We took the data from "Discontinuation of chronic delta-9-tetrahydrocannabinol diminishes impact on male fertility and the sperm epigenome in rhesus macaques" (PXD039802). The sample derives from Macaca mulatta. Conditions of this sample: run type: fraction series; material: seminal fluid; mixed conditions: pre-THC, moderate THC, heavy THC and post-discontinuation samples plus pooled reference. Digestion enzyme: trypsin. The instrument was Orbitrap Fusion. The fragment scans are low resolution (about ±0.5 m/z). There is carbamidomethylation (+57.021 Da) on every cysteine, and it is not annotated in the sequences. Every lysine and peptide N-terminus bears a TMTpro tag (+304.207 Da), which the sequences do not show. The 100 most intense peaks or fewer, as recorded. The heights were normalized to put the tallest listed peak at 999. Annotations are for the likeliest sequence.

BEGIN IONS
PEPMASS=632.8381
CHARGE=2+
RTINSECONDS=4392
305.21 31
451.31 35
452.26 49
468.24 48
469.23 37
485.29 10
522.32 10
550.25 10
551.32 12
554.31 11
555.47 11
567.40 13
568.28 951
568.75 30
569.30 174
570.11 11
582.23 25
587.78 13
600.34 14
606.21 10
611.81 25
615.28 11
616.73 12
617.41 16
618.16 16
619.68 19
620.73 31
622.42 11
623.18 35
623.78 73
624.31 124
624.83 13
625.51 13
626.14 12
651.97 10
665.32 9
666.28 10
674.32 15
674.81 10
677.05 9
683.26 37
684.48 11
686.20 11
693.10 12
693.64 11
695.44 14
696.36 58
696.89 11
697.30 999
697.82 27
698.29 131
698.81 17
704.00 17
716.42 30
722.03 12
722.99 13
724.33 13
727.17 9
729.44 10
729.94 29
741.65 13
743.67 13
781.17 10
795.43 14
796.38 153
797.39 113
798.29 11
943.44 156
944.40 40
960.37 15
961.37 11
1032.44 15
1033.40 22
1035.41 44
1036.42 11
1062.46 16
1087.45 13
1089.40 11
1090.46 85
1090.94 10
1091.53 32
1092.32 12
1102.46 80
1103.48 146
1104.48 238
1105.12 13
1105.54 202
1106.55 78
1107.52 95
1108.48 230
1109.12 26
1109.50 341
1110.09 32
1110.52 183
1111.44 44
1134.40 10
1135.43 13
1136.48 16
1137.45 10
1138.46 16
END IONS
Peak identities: 305.21 y2-NH3 | 451.31 y3-H2O | 452.26 y3-NH3 | 468.24 b1 | 469.23 y3 | 568.28 y4 | 582.23 b2 | 623.78 p-H2O++ | 683.26 y5 | 697.30 b3 | 796.38 b4 | 797.39 y6 | 798.29 y6 isotope | 943.44 b5 | 944.40 b5 isotope | 1090.46 b6
Ranked matches: {"YNDVFFR": 0.99}
Molecular formula: C54[13C]7H86N12[15N]2O15 | Precursor mass error: +3.5 ppm | Share of listed intensity explained: 47% | Bonds covered: 6 of 6 | Species: Macaca mulatta | Precursor neutral mass: 1263.662 Da